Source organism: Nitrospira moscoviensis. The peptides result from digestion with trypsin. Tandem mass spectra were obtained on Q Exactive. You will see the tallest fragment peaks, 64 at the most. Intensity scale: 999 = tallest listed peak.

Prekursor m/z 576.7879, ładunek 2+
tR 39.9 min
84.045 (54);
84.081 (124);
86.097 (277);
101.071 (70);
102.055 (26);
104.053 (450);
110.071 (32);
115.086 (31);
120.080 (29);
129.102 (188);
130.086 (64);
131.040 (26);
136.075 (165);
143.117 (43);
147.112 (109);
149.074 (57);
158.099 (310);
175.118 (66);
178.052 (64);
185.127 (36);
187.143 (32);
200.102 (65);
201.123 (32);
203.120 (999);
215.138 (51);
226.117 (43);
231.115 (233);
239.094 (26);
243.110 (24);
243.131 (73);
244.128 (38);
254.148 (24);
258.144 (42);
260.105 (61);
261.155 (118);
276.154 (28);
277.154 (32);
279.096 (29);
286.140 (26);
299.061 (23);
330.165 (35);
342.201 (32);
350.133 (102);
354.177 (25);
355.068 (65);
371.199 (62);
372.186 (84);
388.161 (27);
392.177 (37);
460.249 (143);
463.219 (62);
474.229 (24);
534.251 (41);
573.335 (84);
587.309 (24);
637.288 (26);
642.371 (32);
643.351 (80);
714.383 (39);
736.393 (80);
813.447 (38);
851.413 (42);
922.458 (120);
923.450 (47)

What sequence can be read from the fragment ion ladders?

The 2+ precursor ion, m/z 576.7879, has neutral mass 1151.561 Da.

Reading from the C-terminal end, the y series starts at water plus a proton (19.018):
y1 147.112: +128.094 = K
y2 261.155: +114.043 = N
y4 460.249: +199.094 = possibly A + Q
y5 573.335: +113.086 = L/I
y6 736.393: +163.058 = Y
y7 851.413: +115.020 = D
y8 922.458: +71.045 = A
MH+ minus the last y ion: 230.11 = possibly M + V

Result: {230.11}ADYL{199.094}NK, incomplete where a mass is shown. L = Leu or Ile.

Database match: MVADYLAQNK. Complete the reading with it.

Gap 230.11 -> MV (230.109)
Gap 199.094 -> AQ (199.096)
Calculated mass 1151.564 Da; observed 1151.561 Da.

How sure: 0.99
Marked peaks: 147.112 is y1+ | 261.155 is y2+ | 460.249 is y4+ | 573.335 is y5+ | 736.393 is y6+ | 851.413 is y7+ | 922.458 is y8+ | 231.115 is b2+ | 129.102 is y1-H2O+ | 130.086 is y1-NH3+ | 244.128 is y2-NH3+ | 371.199 is y3-H2O+ | 372.186 is y3-NH3+ | 203.120 is a2+ | 185.127 is int. LA | 200.102 is int. AQ | 243.110 is int. QN | 277.154 is int. YL | 279.096 is int. DY | 286.140 is int. VAD | 350.133 is int. ADY | 392.177 is int. DYL | 463.219 is int. ADYL | 84.045 is Imm-Q-NH3 | 84.081 is Imm-K-NH3 | 86.097 is Imm-L/I | 101.071 is Imm-Q | 104.053 is Imm-M | 136.075 is Imm-Y